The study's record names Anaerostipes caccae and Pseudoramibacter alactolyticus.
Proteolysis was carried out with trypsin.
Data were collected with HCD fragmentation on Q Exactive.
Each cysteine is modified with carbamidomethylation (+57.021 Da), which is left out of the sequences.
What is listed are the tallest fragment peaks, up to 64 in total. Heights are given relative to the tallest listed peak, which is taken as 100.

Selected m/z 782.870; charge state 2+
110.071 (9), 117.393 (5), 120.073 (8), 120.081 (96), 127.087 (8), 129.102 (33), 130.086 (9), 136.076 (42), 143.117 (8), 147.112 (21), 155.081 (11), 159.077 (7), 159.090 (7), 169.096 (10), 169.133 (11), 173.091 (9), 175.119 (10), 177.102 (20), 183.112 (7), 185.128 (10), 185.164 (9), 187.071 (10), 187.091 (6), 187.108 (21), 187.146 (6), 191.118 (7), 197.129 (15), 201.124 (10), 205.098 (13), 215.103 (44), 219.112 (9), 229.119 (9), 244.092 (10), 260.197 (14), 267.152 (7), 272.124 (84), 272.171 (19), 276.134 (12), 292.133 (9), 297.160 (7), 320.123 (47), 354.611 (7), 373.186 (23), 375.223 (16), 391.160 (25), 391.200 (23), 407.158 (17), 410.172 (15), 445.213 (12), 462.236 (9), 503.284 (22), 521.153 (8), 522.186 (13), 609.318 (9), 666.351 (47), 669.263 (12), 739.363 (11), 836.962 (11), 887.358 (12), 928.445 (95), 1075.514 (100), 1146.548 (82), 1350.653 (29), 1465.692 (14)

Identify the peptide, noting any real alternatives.
VDGFAFFDYQDLK, confident, 99%

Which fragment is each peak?
1075.514: y8, 120.081: immonium F, 928.445: y7, 272.124: b3, 1146.548: y9, 666.351: y5, 320.123: internal DGF, 215.103: b2, 136.076: immonium Y, 129.102: y1-H2O, 1350.653: y11, 391.160: internal DGFA, 503.284: y4, 147.112: y1, 187.108: a2, 177.102: internal GF-CO, 407.158: internal DYQ, 375.223: y3, 410.172: internal FFD, 260.197: y2, 522.186: internal DYQD, 205.098: internal GF, 276.134: internal GFA, 244.092: internal QD, 201.124: internal DL-CO, 219.112: internal FA, 130.086: y1-NH3, 229.119: internal DL, 191.118: internal FA-CO

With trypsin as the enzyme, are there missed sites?
No site was missed.